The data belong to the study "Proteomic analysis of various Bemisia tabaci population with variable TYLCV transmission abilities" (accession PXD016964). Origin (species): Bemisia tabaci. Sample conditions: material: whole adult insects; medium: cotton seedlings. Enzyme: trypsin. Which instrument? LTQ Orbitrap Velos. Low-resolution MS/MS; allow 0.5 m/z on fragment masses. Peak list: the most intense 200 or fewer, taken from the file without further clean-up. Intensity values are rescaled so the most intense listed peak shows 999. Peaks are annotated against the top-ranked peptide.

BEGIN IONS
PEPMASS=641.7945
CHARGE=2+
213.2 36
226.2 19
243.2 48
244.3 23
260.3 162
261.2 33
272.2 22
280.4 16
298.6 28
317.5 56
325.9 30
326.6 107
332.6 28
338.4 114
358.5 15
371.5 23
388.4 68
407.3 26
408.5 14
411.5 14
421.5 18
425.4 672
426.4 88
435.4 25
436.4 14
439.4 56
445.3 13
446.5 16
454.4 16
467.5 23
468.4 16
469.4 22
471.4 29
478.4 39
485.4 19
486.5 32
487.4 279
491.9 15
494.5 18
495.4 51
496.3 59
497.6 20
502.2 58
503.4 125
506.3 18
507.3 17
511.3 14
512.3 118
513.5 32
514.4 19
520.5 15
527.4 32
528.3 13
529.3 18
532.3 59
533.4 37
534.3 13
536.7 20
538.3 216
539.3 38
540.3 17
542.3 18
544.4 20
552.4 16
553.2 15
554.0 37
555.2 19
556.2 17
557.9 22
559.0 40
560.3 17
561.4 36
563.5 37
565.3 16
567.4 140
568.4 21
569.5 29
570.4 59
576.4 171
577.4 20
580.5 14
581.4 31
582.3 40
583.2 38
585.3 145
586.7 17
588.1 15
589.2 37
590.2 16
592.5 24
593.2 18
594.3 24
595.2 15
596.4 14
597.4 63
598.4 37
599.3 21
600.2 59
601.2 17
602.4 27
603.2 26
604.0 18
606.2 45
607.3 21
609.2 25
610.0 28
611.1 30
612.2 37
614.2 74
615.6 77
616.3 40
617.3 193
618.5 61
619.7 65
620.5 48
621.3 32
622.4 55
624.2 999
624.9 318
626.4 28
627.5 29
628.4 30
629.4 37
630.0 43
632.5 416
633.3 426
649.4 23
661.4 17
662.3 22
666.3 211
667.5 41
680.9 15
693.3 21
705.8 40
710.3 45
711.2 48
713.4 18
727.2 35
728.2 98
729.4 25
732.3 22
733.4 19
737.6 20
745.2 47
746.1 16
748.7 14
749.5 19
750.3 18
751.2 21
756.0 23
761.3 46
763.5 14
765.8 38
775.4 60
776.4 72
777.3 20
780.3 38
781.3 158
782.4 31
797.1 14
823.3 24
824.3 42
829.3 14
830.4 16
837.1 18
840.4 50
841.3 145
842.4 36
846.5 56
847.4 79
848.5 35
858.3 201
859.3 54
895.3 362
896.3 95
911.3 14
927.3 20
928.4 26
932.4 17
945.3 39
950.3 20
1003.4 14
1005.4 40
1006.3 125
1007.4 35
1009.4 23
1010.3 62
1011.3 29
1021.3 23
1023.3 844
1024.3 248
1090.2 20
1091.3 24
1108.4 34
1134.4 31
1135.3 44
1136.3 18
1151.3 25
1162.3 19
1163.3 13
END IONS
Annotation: 338.4 is y2 | 425.4 is y3 | 538.3 is y4 | 666.3 is y5 | 781.3 is y6 | 895.3 is y7 | 1023.3 is y8 | 512.3 is y8(2+) | 576.4 is y9(2+) | 260.3 is b2 | 502.2 is b4 | 617.3 is b5 | 745.2 is b6 | 858.3 is b7 | 945.3 is b8 | 1108.4 is b9 | 1006.3 is y8-17 | 503.4 is y8-18(2+) | 567.4 is y9-18(2+) | 600.2 is b5-17 | 727.2 is b6-18 | 728.2 is b6-17 | 840.4 is b7-18 | 841.3 is b7-17 | 928.4 is b8-17 | 632.5 is parent-18(2+) | 426.4 is y3 iso1 | 539.3 is y4 iso1 | 601.2 is b5-17 iso1 | 618.5 is b5 iso1 | 667.5 is y5 iso1 | 729.4 is b6-17 iso1 | 746.1 is b6 iso1 | 782.4 is y6 iso1 | 842.4 is b7-17 iso1 | 859.3 is b7 iso1 | 896.3 is y7 iso1 | 1007.4 is y8-17 iso1 | 1024.3 is y8 iso1
Assignment: MQQNDQISYR
Conf.: 0.99
PTMs: none; Formula: C52H83N17O19S; Monoisotopic mass: 1281.5772 Da; Explained intensity: 45%; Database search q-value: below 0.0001; Protein match: Adapter molecule Crk (BEMITA_LOCUS2092, A0A9P0A3D9); Location: 66-75; Protein's organism: Bemisia tabaci; Residues whose order the peaks leave open: none